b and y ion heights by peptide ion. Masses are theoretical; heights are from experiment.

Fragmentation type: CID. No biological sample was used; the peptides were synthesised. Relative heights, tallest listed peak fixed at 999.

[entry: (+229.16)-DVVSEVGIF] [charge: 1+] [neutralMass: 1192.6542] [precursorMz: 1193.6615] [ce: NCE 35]
idx	m/z	intensité	attribution
1	1028.583	999	b8
2	915.498	729	b7
3	858.477	569	b6
4	759.409	490	b5
5	543.334	160	b3
6	630.366	90	b4
7	444.266	80	b2
8	345.197	30	b1
END

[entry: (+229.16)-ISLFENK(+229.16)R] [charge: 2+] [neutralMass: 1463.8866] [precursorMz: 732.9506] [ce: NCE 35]
idx	m/z	intensité	attribution
1	646.420	999	y3
2	1122.647	975	y7
3	819.481	619	b5
4	645.895	452	b7++
5	922.531	452	y5
6	343.254	357	b1
7	430.286	333	b2
8	690.439	333	b4
9	1290.782	309	b7
10	543.370	285	b3
11	775.462	214	y4
12	1035.615	190	y6
13	933.524	95	b6
14	518.311	71	y6++
15	532.377	71	y2
16	561.827	71	y7++
END

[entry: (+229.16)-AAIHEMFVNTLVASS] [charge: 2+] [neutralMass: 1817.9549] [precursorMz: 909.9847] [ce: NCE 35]
idx	m/z	intensité	attribution
1	778.429	999	b12++
2	813.947	559	b13++
3	672.353	330	b10++
4	728.895	300	b11++
5	1128.607	160	b8
6	621.829	140	b9++
7	564.807	130	b8++
8	857.463	130	b14++
9	515.273	110	b7++
10	622.387	110	b4
11	1029.539	90	b7
12	882.471	80	b6
13	751.430	60	b5
14	1242.650	40	b9
15	485.328	30	b3
16	1456.782	20	b11
17	372.244	10	b2
18	1343.698	10	b10
END

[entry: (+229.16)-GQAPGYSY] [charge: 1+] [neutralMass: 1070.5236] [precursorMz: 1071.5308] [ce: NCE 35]
idx	m/z	intensité	attribution
1	486.287	999	b3
2	803.425	759	b6
3	890.457	589	b7
4	415.250	509	b2
5	586.251	200	y5
6	640.362	170	b5
7	657.288	80	y6
8	583.340	40	b4
9	785.346	20	y7
END

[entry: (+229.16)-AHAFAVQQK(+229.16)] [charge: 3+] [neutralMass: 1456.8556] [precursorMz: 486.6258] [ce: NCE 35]
idx	m/z	intensité	attribution
1	364.208	999	b5++
2	413.742	619	b6++
3	504.334	609	y2
4	376.276	500	y1
5	541.801	500	b8++
6	632.393	490	y3
7	328.690	210	b4++
8	727.409	190	b5
9	826.477	190	b6
10	316.700	150	y3++
11	475.287	140	y6++
12	656.372	100	b4
13	366.234	90	y4++
14	731.461	70	y4
15	252.671	60	y2++
16	438.266	60	b2
17	509.303	60	b3
18	510.806	40	y7++
19	401.753	30	y5++
20	802.498	30	y5
21	954.536	30	b7
22	255.155	20	b3++
23	579.335	20	y8++
END

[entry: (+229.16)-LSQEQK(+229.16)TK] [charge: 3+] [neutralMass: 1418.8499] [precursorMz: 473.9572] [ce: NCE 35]
idx	m/z	intensité	attribution
1	586.856	999	b6++
2	687.387	734	b4
3	637.379	601	b7++
4	367.242	387	y4++
5	605.418	387	y3
6	558.345	367	b3
7	815.446	357	b5
8	430.286	347	b2
9	733.477	296	y4
10	431.763	214	y5++
11	248.160	173	y2
12	343.254	173	b1
13	303.213	153	y3++
14	539.309	122	y7++
15	147.113	41	y1
16	495.793	31	y6++
17	862.520	10	y5
END

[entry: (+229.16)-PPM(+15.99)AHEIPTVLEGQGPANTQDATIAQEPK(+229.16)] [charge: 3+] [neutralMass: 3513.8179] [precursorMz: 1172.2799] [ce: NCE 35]
idx	m/z	intensité	attribution
1	801.467	999	y5
2	1021.534	899	b7
3	473.328	769	y2
4	1521.756	719	b27++
5	1357.687	470	b24++
6	1215.102	440	b21++
7	1457.234	400	b26++
8	1086.636	360	y8
9	1393.205	360	b25++
10	1431.787	350	b11
11	1015.599	340	y7
12	1247.653	330	y22++
13	914.551	320	y6
14	901.969	310	b15++
15	873.458	300	b14++
16	1250.621	300	b22++
17	1560.829	300	b12
18	1201.663	290	y9
19	1430.769	270	y11
20	1745.909	260	b14
21	885.465	240	y15++
22	908.450	240	b6
23	1043.035	230	b18++
24	730.430	220	y4
25	1318.703	210	b10
26	602.371	190	y3
27	978.005	180	y17++
28	1544.812	180	y12
29	1712.902	170	y14
30	1301.144	160	b23++
31	1329.721	160	y10
32	1769.923	160	y15
33	780.918	150	b12++
34	1093.559	140	b19++
35	1802.931	140	b15
36	716.397	130	b11++
37	856.954	120	y14++
38	1099.068	120	y19++
39	1546.282	120	y27++
40	511.271	110	b7++
41	376.276	100	y1
42	950.495	100	b16++
43	986.014	100	b17++
44	1617.851	100	b13
45	454.729	90	b6++
46	601.335	90	y9++
47	715.888	80	y11++
48	779.407	80	b5
49	1118.587	80	b8
50	1148.603	80	y20++
51	1219.634	70	b9
52	659.855	60	b10++
53	809.429	60	b13++
54	1955.003	60	y17
55	1157.589	50	b20++
56	610.321	40	b9++
57	1304.195	40	y23++
58	642.348	30	b4
59	949.495	30	y16++
60	1368.716	30	y24++
61	1971.021	30	b17
62	559.797	20	b8++
63	571.311	20	b3
64	1570.282	20	b28++
65	1594.808	20	y28++
66	1437.246	10	y25++
67	1472.764	10	y26++
68	1615.849	10	y13
69	1897.982	10	y16
END

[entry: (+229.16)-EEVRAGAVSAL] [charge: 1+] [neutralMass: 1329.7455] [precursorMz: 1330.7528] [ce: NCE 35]
idx	m/z	intensité	attribution
1	843.505	999	y9
2	972.547	450	y10
3	1199.658	170	b10
4	743.425	120	b4
5	488.255	100	b2
6	587.324	80	b3
7	1128.621	80	b9
8	744.436	60	y8
9	942.521	50	b7
10	1041.589	50	b8
11	460.277	30	y5
12	814.462	30	b5
13	871.484	30	b6
END

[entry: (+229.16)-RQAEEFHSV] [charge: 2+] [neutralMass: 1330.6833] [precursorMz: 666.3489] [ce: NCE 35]
idx	m/z	intensité	attribution
1	564.293	999	b7++
2	607.809	490	b8++
3	843.452	200	b5
4	990.521	180	b6
5	618.288	110	y5
6	714.410	110	b4
7	585.367	100	b3
8	422.230	70	b5++
9	495.764	70	b6++
10	489.246	60	y4
11	342.177	50	y3
12	386.271	20	b1
13	514.330	20	b2
14	357.708	10	b4++
15	473.717	10	y8++
16	747.331	10	y6
17	818.368	10	y7
18	946.427	10	y8
19	1127.579	10	b7
END

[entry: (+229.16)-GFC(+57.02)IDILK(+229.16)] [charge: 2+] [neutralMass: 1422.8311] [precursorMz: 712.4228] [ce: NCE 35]
idx	m/z	intensité	attribution
1	602.444	999	y3
2	822.402	899	b5
3	569.331	789	y7++
4	376.276	549	y1
5	1048.570	260	b7
6	489.360	230	y2
7	935.486	190	b6
8	594.291	180	b3
9	990.586	150	y6
10	717.471	110	y4
11	434.260	100	b2
12	830.555	100	y5
13	287.192	70	b1
14	1137.654	60	y7
15	359.239	30	y4++
16	707.375	20	b4
END

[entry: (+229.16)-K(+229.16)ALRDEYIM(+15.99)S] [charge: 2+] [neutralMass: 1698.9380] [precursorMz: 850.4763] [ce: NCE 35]
idx	m/z	intensité	attribution
1	724.437	999	b8++
2	521.747	852	y8++
3	797.955	764	b9++
4	667.895	529	b7++
5	586.364	294	b6++
6	1042.487	206	y8
7	587.428	147	b1
8	771.549	147	b3
9	658.275	88	y5
10	1447.867	88	b8
11	773.302	59	y6
12	1113.525	59	y9
13	1171.720	59	b6
14	1334.783	59	b7
15	465.205	29	y7++
16	929.403	29	y7
END